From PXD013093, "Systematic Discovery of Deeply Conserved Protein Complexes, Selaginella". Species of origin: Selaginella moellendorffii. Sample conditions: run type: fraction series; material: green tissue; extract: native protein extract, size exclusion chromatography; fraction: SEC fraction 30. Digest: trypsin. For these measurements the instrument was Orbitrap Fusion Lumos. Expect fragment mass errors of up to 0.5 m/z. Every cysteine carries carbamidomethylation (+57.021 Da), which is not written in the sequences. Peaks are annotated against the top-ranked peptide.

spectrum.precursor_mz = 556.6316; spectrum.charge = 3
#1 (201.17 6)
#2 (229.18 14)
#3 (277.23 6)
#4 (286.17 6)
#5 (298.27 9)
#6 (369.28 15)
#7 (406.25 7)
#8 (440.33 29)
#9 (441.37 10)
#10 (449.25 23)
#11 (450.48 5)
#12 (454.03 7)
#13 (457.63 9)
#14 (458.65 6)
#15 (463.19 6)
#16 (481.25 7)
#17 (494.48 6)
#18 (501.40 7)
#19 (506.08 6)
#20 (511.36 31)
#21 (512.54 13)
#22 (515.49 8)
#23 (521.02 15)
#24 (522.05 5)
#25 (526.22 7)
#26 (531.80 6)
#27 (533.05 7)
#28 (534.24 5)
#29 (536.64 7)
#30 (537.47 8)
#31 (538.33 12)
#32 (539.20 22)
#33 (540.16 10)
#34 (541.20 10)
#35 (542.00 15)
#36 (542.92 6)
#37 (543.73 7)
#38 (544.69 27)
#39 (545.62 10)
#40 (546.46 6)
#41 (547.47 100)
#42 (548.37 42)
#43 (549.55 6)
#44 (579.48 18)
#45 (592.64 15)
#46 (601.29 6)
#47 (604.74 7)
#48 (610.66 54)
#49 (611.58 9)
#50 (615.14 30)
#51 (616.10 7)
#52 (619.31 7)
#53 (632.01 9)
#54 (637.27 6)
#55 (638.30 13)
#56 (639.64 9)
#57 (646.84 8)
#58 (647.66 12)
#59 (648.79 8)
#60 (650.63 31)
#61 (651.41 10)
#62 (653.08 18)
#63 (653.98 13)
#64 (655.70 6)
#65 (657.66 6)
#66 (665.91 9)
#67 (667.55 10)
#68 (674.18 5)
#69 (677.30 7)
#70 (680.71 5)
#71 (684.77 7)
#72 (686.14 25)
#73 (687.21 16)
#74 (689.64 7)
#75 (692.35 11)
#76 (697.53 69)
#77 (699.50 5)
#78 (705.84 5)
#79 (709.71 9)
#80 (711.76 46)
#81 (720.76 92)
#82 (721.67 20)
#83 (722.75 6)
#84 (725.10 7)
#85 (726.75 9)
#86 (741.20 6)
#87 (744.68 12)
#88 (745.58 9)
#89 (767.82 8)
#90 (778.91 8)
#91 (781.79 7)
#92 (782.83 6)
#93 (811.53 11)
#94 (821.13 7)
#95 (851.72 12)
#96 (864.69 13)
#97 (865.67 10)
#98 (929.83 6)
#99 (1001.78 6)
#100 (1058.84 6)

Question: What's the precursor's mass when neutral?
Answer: Mass (neutral) 1666.873 Da, computed as (m/z − 1.00728) × 3.

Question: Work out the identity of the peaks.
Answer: 201.17 -> a2, 229.18 -> b2, 286.17 -> b3, 298.27 -> y3, 369.28 -> y4, 406.25 -> y10^2, 440.33 -> y5, 441.37 -> y5 M+1, 449.25 -> b4, 501.40 -> b10^2, 511.36 -> y6, 521.02 -> b11-H2O^2, 579.48 -> b12^2, 610.66 -> y14^2, 615.14 -> b13^2, 650.63 -> b14^2, 667.55 -> y8, 686.14 -> b15^2, 720.76 -> y16^2, 811.53 -> y10

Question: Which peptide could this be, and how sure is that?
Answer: DIGYPVVLGSGVAAAAAH (prob. 99%)

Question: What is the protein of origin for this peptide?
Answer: alanine--glyoxylate transaminase (SELMODRAFT_228964, D8SK20), residues 372 to 389; the same sequence is also encoded elsewhere (other genes: 1).

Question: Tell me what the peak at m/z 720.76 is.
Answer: m/z 720.76 is labelled y16^2, which refers to the last 16 residues (GYPVVLGSGVAAAAAH), charge 2+.

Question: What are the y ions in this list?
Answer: y3, y4, y5, y6, y8, y10, y14 and y16.